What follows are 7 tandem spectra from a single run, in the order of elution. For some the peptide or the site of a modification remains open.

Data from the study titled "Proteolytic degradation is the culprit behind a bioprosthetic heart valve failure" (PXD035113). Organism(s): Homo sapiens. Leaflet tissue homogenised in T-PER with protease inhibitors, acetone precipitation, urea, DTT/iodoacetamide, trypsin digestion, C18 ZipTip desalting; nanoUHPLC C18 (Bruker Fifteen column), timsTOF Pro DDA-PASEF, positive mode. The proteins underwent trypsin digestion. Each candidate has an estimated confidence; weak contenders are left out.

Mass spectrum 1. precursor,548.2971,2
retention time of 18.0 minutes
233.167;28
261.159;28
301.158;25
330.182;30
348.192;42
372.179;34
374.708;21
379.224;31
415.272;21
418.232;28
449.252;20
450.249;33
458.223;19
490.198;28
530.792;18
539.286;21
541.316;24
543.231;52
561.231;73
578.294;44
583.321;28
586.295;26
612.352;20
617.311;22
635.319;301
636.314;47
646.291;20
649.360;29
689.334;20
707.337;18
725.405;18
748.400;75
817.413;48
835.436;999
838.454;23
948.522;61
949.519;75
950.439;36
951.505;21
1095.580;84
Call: FISLGEACKK, probability 0.99
Error: +0.2 ppm; Bonds covered: 6 of 9; Observed mass: 1094.580 Da; Residues whose order the peaks leave open: A7-K10
Matched peaks:
233.167;28 <a2>
261.159;28 <b2>
301.158;25 <?>
330.182;30 <b3-H2O>
348.192;42 <b3>
372.179;34 <?>
374.708;21 <y7++>
379.224;31 <?>
415.272;21 <?>
418.232;28 <?>
449.252;20 <y4>
450.249;33 <?>
458.223;19 <?>
490.198;28 <?>
530.792;18 <?>
539.286;21 <parent-H2O++>
541.316;24 <?>
543.231;52 <?>
561.231;73 <?>
578.294;44 <y5>
583.321;28 <?>
586.295;26 <?>
612.352;20 <?>
617.311;22 <y6-H2O>
635.319;301 <y6>
636.314;47 <?>
646.291;20 <?>
649.360;29 <?>
689.334;20 <?>
707.337;18 <?>
725.405;18 <?>
748.400;75 <y7>
817.413;48 <y8-H2O>
835.436;999 <y8>
838.454;23 <?>
948.522;61 <y9>
949.519;75 <?>
950.439;36 <?>
951.505;21 <?>
1095.580;84 <parent>

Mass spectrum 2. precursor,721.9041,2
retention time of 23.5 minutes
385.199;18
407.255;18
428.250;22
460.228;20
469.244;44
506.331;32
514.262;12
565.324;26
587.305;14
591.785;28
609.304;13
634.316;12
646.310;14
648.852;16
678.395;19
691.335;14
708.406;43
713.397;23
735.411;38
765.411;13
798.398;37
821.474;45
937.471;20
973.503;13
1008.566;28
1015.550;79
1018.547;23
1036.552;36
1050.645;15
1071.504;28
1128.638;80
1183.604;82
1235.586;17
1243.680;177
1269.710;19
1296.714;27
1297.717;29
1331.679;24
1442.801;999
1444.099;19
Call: AKDLH[Carbamidomethyl]LSDVFLK, probability 0.65; alternatively AKDLHLSD[Carbamidomethyl]VFLK, probability 0.05; alternatively none of these, probability 0.30
Same sequence; the site is what is uncertain.
Observed mass: 1441.794 Da
Matched peaks (top candidate):
385.199;18 <?>
407.255;18 <?>
428.250;22 <b4>
460.228;20 <b8-H2O++>
469.244;44 <b8++>
506.331;32 <y4>
514.262;12 <?>
565.324;26 <?>
587.305;14 <?>
591.785;28 <?>
609.304;13 <?>
634.316;12 <?>
646.310;14 <?>
648.852;16 <b11++>
678.395;19 <?>
691.335;14 <?>
708.406;43 <y6>
713.397;23 <parent-NH3++>
735.411;38 <b6>
765.411;13 <?>
798.398;37 <?>
821.474;45 <y7>
937.471;20 <b8>
973.503;13 <?>
1008.566;28 <?>
1015.550;79 <y8>
1018.547;23 <b9-H2O>
1036.552;36 <b9>
1050.645;15 <?>
1071.504;28 <?>
1128.638;80 <y9>
1183.604;82 <b10>
1235.586;17 <?>
1243.680;177 <y10>
1269.710;19 <?>
1296.714;27 <b11>
1297.717;29 <b11 13C>
1331.679;24 <?>
1442.801;999 <parent>
1444.099;19 <?>

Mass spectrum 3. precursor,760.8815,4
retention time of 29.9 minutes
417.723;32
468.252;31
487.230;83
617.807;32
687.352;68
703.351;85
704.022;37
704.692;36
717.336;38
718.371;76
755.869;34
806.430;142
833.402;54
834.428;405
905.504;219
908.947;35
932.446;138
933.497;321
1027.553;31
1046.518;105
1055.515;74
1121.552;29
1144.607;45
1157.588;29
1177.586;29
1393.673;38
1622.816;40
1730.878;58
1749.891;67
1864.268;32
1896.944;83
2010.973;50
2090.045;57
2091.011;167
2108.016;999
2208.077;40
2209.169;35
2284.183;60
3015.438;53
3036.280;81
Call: YVRPGGGFVPNFQLFEKGDVN[Deamidated]GEKEQK, probability 0.80; alternatively YVRPGGGFVPNFQ[Deamidated]LFEKGDVNGEKEQK, probability 0.05; alternatively none of these, probability 0.15
Same sequence; the site is what is uncertain.
Observed mass: 3039.497 Da
Matched peaks (top candidate):
417.723;32 <b8++>
468.252;31 <?>
487.230;83 <int PNFQ>
617.807;32 <?>
687.352;68 <b7>
703.351;85 <y18+++>
704.022;37 <?>
704.692;36 <?>
717.336;38 <?>
718.371;76 <y6>
755.869;34 <?>
806.430;142 <a8>
833.402;54 <y7>
834.428;405 <b8>
905.504;219 <a9>
908.947;35 <?>
932.446;138 <?>
933.497;321 <b9>
1027.553;31 <?>
1046.518;105 <b19-NH3++>
1055.515;74 <?>
1121.552;29 <?>
1144.607;45 <b11>
1157.588;29 <?>
1177.586;29 <y20++>
1393.673;38 <?>
1622.816;40 <?>
1730.878;58 <?>
1749.891;67 <y15>
1864.268;32 <?>
1896.944;83 <y16>
2010.973;50 <y17>
2090.045;57 <y18-H2O>
2091.011;167 <b19-H2O>
2108.016;999 <y18>
2208.077;40 <?>
2209.169;35 <?>
2284.183;60 <?>
3015.438;53 <?>
3036.280;81 <?>

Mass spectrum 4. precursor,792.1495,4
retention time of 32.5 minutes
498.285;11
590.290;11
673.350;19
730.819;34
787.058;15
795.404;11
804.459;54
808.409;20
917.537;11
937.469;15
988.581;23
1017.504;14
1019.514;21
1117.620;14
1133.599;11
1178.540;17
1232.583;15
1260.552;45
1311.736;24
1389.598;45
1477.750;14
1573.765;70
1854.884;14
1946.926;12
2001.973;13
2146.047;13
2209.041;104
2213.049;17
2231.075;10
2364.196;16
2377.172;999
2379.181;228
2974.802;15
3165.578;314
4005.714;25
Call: RMPITYDN[Ammonia-loss]GFLFIHTDKPVYTPDQSVK, probability 0.35; alternatively none of these, probability 0.65
Observed mass: 3164.569 Da
Matched peaks:
498.285;11 <b4>
590.290;11 <?>
673.350;19 <y6>
730.819;34 <?>
787.058;15 <?>
795.404;11 <?>
804.459;54 <?>
808.409;20 <?>
917.537;11 <?>
937.469;15 <y8>
988.581;23 <?>
1017.504;14 <?>
1019.514;21 <y9-NH3>
1117.620;14 <?>
1133.599;11 <y10>
1178.540;17 <b10>
1232.583;15 <?>
1260.552;45 <?>
1311.736;24 <?>
1389.598;45 <?>
1477.750;14 <y13>
1573.765;70 <?>
1854.884;14 <?>
1946.926;12 <?>
2001.973;13 <?>
2146.047;13 <?>
2209.041;104 <?>
2213.049;17 <?>
2231.075;10 <?>
2364.196;16 <?>
2377.172;999 <?>
2379.181;228 <?>
2974.802;15 <?>
3165.578;314 <parent>
4005.714;25 <?>

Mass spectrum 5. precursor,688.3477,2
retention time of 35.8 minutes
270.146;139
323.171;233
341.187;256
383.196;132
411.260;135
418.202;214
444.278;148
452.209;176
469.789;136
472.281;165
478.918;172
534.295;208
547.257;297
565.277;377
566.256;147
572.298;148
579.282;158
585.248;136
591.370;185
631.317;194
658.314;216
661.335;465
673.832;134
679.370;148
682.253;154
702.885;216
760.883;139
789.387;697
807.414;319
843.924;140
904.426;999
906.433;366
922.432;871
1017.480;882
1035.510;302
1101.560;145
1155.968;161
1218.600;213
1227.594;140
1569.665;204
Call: no peptide assigned
Observed mass: 1374.681 Da

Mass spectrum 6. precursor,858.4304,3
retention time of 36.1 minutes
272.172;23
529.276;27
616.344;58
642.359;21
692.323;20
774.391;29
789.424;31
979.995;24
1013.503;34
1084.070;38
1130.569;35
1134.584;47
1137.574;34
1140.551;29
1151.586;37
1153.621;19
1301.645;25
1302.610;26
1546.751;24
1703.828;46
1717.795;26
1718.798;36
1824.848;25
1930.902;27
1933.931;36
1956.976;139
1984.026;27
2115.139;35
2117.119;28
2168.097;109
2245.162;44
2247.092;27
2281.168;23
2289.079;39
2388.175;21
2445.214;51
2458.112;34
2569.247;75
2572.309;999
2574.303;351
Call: KYNPIPSVQLMGN[Deamidated]GFHFLAGEPR, probability 0.55; alternatively KYNPIPSVQLMGNGFHFLAGEPR isolated at M+1, probability 0.20; alternatively KYN[Deamidated]PIPSVQLMGNGFHFLAGEPR, probability 0.05; alternatively none of these, probability 0.20
Observed mass: 2572.269 Da
Matched peaks (top candidate):
272.172;23 <y2>
529.276;27 <y5>
616.344;58 <b5>
642.359;21 <y6>
692.323;20 <?>
774.391;29 <?>
789.424;31 <y7>
979.995;24 <?>
1013.503;34 <?>
1084.070;38 <?>
1130.569;35 <y10>
1134.584;47 <?>
1137.574;34 <?>
1140.551;29 <?>
1151.586;37 <b21++>
1153.621;19 <?>
1301.645;25 <?>
1302.610;26 <y12>
1546.751;24 <y14>
1703.828;46 <?>
1717.795;26 <?>
1718.798;36 <?>
1824.848;25 <?>
1930.902;27 <?>
1933.931;36 <?>
1956.976;139 <?>
1984.026;27 <?>
2115.139;35 <?>
2117.119;28 <?>
2168.097;109 <y20>
2245.162;44 <?>
2247.092;27 <?>
2281.168;23 <?>
2289.079;39 <?>
2388.175;21 <?>
2445.214;51 <y22>
2458.112;34 <?>
2569.247;75 <?>
2572.309;999 <?>
2574.303;351 <?>

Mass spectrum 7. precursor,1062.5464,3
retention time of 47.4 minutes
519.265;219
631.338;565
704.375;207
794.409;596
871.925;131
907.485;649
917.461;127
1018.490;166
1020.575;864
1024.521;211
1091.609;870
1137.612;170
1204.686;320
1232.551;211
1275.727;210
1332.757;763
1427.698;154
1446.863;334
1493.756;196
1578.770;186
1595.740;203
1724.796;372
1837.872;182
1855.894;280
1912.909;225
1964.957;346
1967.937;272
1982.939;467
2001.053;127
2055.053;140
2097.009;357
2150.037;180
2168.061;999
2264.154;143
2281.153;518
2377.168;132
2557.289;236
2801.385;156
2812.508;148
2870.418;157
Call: no peptide assigned
Observed mass: 3184.617 Da